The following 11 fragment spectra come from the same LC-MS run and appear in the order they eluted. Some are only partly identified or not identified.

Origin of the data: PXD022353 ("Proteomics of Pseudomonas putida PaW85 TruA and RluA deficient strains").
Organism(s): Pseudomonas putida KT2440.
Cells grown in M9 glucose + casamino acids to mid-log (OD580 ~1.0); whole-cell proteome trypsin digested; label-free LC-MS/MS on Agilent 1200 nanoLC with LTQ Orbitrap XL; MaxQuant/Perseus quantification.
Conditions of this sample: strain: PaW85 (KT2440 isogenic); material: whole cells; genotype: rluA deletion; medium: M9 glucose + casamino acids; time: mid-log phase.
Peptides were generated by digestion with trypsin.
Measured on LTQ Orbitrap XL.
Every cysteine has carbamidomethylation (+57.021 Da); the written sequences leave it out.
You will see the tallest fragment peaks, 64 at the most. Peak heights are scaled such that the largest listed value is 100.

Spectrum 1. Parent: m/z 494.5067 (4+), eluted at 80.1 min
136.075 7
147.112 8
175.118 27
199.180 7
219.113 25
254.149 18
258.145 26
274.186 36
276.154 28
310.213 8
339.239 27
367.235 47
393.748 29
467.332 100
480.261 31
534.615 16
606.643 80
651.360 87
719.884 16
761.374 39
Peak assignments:
- 175.118: y1
- 274.186: y2
- 393.748: y6²⁺
- 651.360: y11²⁺
- 719.884: y12²⁺
- 480.261: y12³⁺
- 534.615: y13³⁺
- 606.643: y15³⁺
- 258.145: b3
- 136.075: immonium Y
Putative peptide: GVTDYHSLDAEKRVEVR selected as M+1
Confidence in the match: 0.99
Elemental formula: C84H136N26O29
Bonds covered: 8 of 16
Taxon: Pseudomonas putida

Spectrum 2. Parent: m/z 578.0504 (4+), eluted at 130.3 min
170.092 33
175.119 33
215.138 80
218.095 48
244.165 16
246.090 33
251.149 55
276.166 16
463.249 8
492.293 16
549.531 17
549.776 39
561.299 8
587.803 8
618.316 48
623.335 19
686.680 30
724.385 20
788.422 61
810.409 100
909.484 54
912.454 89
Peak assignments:
- 175.119: y1
- 561.299: y5
- 618.316: y6
- 788.422: y8
- 463.249: y9²⁺
- 686.680: y18³⁺
- 549.531: y19⁴⁺
- 251.149: b2
Putative peptide: LHQYRWPAPAYHGLGDAISR selected as M+1
Confidence in the match: 0.85
Could also be: LHQYRWPAPAYHGLGDALSR selected as M+1, probability 0.05
Elemental formula: C106H154N32O27
Bonds covered: 7 of 19
Taxon: Pseudomonas putida

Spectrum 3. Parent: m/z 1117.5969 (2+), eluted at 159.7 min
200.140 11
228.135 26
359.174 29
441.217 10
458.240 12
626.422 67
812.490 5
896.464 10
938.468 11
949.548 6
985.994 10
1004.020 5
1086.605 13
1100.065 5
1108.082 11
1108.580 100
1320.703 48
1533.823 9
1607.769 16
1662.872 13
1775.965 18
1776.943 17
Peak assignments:
- 626.422: y6
- 812.490: y8
- 949.548: y9
- 1086.605: y10
- 1320.703: y12
- 1533.823: y14
- 1662.872: y15
- 1775.965: y16
- 228.135: b2
- 359.174: b3
- 458.240: b4
- 1607.769: b14
- 441.217: b4-NH3
- 896.464: b8-NH3
- 985.994: b18-NH3²⁺
- 200.140: a2
- 1108.082: p-H2O²⁺
- 1108.580: p-NH3²⁺
Putative peptide: QVMVLENVSFHHADGPLLVK selected as M+1
Confidence in the match: 0.99
Elemental formula: C101H161N27O28S
Bonds covered: 10 of 19
Taxon: Pseudomonas putida

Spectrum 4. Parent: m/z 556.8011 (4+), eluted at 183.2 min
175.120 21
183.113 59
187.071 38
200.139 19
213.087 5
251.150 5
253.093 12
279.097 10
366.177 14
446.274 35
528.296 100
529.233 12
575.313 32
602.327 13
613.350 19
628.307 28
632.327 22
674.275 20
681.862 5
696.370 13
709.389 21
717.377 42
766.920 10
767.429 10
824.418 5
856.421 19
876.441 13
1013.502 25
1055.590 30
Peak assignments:
- 175.120: y1
- 602.327: y5
- 1055.590: y9
- 528.296: y9²⁺
- 613.350: y11²⁺
- 253.093: b2
- 366.177: b3
- 628.307: b5
- 856.421: b7
- 187.071: int(DA)
- 213.087: int(PD)
- 251.150: int(HL)
Putative peptide: DHLYVLDAAGLPDLKLEGQR selected as M+1
Confidence in the match: 0.90
Elemental formula: C99H159N27O31
Bonds covered: 8 of 19
Taxon: Pseudomonas putida

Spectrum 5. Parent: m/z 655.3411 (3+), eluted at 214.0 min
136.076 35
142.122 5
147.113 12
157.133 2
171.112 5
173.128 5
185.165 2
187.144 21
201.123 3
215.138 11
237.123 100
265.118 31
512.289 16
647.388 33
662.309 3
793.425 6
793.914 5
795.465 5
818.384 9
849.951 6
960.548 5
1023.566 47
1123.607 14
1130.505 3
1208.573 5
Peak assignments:
- 147.113: y1
- 647.388: y5
- 960.548: y8
- 1123.607: y9
- 793.425: y13²⁺
- 849.951: y14²⁺
- 265.118: b2
- 237.123: a2
- 136.076: immonium Y
Putative peptide: TYLVDTFYEALPFKQK selected as M+1
Confidence in the match: 0.85
Elemental formula: C95H139N19O26
Bonds covered: 6 of 15
Taxon: Pseudomonas putida

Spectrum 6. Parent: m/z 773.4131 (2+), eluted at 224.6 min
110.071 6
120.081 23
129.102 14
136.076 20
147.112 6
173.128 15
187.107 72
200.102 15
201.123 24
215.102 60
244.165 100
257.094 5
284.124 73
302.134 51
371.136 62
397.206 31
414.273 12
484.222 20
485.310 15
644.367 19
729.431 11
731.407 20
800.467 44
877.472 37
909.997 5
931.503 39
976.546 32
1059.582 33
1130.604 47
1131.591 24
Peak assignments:
- 147.112: y1
- 244.165: y2
- 414.273: y4
- 485.310: y5
- 729.431: y7
- 800.467: y8
- 931.503: y9
- 1130.604: y11
- 215.102: b2
- 302.134: b3
- 129.102: y1-H2O
- 284.124: b3-H2O
- 397.206: b4-H2O
- 187.107: a2
- 173.128: int(SL-CO)
- 200.102: int(AQ)
- 201.123: int(SL)
Putative peptide: DVSLAQMAMIAGLPK selected as M+1
Confidence in the match: 0.99
Elemental formula: C67H117N17O20S2
Bonds covered: 10 of 14
Taxon: Pseudomonas putida

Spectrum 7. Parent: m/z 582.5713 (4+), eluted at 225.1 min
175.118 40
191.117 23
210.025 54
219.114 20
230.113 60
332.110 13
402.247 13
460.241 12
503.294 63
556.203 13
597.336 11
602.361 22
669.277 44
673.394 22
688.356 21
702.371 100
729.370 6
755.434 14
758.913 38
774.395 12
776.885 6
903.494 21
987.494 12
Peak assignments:
- 175.118: y1
- 402.247: y3
- 503.294: y4
- 602.361: y5
- 673.394: y6
- 903.494: y8
- 729.370: b7
- 332.110: int(TDD)
Putative peptide: VGKLTDDPSVLNAITEAVTLNR selected as M+1
Confidence in the match: 0.90
Elemental formula: C100H172N28O35
Bonds covered: 7 of 21
Taxon: Pseudomonas putida

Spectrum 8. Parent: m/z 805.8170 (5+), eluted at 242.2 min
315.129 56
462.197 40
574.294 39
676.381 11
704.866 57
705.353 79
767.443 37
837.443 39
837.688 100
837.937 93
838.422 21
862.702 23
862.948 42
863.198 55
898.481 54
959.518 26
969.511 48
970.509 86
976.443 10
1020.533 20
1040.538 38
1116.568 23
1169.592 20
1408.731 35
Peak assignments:
- 767.443: y7
- 898.481: y8
- 969.511: y9
- 1040.538: y10
- 1169.592: y11
- 1408.731: y14
- 704.866: y14²⁺
- 1116.568: y21²⁺
- 315.129: b4
- 462.197: b5
- 970.509: y9 iso1
Putative peptide: GGAEFITPLTLQALSGHPVHMDLLDPAAEAAMGHIELAK selected as M+3
Confidence in the match: 0.60

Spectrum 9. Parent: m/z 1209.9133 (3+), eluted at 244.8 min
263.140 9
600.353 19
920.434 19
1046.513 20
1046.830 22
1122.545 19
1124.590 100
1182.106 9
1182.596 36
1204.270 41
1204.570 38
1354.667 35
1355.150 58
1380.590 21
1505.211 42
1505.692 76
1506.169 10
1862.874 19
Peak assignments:
- 600.353: y9²⁺
- 1124.590: y19²⁺
- 1182.106: y20²⁺
- 1354.667: y23²⁺
- 1505.211: y26²⁺
- 1122.545: y29³⁺
- 263.140: b2
- 920.434: b8
- 1380.590: b12
Putative peptide: YVLDKGEDCGQN(deam)GEAYELSLADRWIISQLQR
Confidence in the match: 0.60

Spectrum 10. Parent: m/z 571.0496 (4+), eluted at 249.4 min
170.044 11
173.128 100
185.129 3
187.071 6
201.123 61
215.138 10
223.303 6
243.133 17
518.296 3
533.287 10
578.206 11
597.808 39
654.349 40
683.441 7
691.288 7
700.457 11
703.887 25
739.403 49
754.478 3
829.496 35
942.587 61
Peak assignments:
- 518.296: y5
- 533.287: y9²⁺
- 597.808: y10²⁺
- 654.349: y11²⁺
- 703.887: y12²⁺
- 739.403: y13²⁺
- 578.206: b5
- 691.288: b6
Putative peptide: FGEEDILAVIEYLRN(deam)EGGKK
Confidence in the match: 0.80

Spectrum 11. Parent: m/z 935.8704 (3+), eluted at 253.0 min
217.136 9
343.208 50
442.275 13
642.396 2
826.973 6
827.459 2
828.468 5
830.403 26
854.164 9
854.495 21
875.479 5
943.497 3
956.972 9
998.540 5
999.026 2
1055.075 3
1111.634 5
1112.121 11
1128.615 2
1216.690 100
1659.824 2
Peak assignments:
- 826.973: y14²⁺
- 998.540: y17²⁺
- 1055.075: y18²⁺
- 1111.634: y19²⁺
- 1216.690: y21²⁺
- 854.164: y22³⁺
- 875.479: y15-H2O²⁺
- 217.136: a2
- 854.495: y22³⁺ iso1
Putative peptide: MLKPILLVEDNPRDLELTLLALER selected as M+1
Confidence in the match: 0.60